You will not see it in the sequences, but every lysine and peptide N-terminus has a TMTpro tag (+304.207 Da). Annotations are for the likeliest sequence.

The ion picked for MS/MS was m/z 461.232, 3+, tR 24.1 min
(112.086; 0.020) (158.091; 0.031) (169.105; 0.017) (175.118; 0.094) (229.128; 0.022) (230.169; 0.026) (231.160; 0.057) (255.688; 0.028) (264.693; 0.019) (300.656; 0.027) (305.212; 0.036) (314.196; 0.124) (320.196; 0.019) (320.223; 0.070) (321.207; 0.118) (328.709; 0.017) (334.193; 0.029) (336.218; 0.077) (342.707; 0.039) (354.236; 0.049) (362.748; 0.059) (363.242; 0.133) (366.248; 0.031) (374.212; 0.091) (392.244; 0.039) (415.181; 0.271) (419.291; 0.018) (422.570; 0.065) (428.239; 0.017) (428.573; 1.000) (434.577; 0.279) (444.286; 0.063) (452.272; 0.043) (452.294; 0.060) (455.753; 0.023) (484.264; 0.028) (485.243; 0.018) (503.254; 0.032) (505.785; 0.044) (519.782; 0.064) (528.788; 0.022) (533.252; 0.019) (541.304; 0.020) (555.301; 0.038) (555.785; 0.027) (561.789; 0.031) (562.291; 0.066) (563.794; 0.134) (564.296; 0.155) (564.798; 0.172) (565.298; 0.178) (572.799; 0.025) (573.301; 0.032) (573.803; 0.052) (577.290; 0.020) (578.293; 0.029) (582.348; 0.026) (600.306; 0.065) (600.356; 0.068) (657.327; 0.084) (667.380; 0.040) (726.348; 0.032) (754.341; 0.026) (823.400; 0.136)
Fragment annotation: 175.118 y1+ +R | 374.212 y4+ +GAA | 503.254 y5+ +E | 600.306 y6+ +P | 300.656 y6++ | 657.327 y7+ +G | 231.160 b1++ +R | 533.252 b7++ | 158.091 y1-NH3+ | 229.128 y2-NH3+ | 485.243 y5-H2O+ | 726.348 y8-H3PO4+ | 823.400 y9-H3PO4+ | 314.196 b3-H3PO4++ | 342.707 b4-H3PO4++ | 455.753 b6-H3PO4++ | 484.264 b7-H3PO4++ | 519.782 b8-H3PO4++ | 555.301 b9-H3PO4++ | 428.573 precursor-H3PO4+++ | 112.086 immonium R-NH3 | 305.212 tag ion
Best candidate: RPS[Phospho]GPEGAAR 99%
Calculated mass: 1380.6836 Da | Intensity explained: 43% | Backbone bonds with an ion: 7 of 9 | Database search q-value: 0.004

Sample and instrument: Experimental condition: fraction: 7. The digestion used trypsin. Ions fragmented via HCD.